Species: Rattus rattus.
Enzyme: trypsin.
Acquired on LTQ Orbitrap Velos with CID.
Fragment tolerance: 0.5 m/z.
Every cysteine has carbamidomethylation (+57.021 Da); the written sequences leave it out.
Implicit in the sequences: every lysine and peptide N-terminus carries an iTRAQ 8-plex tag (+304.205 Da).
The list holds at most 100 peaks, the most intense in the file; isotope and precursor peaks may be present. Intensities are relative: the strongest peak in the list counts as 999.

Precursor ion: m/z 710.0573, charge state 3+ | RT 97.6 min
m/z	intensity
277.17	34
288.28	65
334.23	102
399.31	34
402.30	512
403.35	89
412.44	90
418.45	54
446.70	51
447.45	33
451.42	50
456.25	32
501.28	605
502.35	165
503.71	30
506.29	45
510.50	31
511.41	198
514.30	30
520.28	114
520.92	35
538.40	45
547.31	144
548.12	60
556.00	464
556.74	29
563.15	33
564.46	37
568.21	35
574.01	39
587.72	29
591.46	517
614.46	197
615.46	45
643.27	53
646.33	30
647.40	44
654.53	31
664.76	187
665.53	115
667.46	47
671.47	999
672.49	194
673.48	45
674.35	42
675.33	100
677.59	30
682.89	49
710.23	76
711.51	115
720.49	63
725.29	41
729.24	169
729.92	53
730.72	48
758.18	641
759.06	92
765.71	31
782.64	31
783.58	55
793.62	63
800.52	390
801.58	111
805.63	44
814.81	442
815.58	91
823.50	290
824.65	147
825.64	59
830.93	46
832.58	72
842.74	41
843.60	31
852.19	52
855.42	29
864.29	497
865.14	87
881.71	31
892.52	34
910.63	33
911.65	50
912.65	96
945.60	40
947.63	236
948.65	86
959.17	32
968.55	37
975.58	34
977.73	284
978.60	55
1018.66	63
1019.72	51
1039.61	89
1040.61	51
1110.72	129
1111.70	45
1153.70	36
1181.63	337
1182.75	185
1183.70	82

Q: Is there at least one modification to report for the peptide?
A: No, there is none to report.

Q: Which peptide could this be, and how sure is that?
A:
* LEYISEAAFEGLVNLR (0.99)

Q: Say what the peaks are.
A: 288.28 y_2 +LR; 402.30 y_3 +N; 501.28 y_4 +V; 614.46 y_5 +L; 671.47 y_6 +G; 800.52 y_7 +E; 947.63 y_8 +F; 1018.66 y_9 +A; 418.45 b_1 +L; 547.31 b_2 +E; 823.50 b_4 +YI; 412.44 b_4²⁺; 910.63 b_5 +S; 1039.61 b_6 +E; 1110.72 b_7 +A; 556.00 b_7²⁺; 1181.63 b_8 +A; 591.46 b_8²⁺; 664.76 b_9²⁺ +F; 758.18 b_11²⁺ +EG; 814.81 b_12²⁺ +L; 864.29 b_13²⁺ +V; 977.73 b_15²⁺ +NL; 892.52 b_5-H2O; 403.35 y_3 isotope; 502.35 y_4 isotope; 548.12 b_2 isotope; 615.46 y_5 isotope; 672.49 y_6 isotope; 801.58 y_7 isotope; 824.65 b_4 isotope; 948.65 y_8 isotope; 1019.72 y_9 isotope; 1040.61 b_6 isotope; 1111.70 b_7 isotope; 1182.75 b_8 isotope

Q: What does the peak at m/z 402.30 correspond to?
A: The identity of the m/z 402.30 peak is y_3: the last 3 residues (NLR), charge 1+.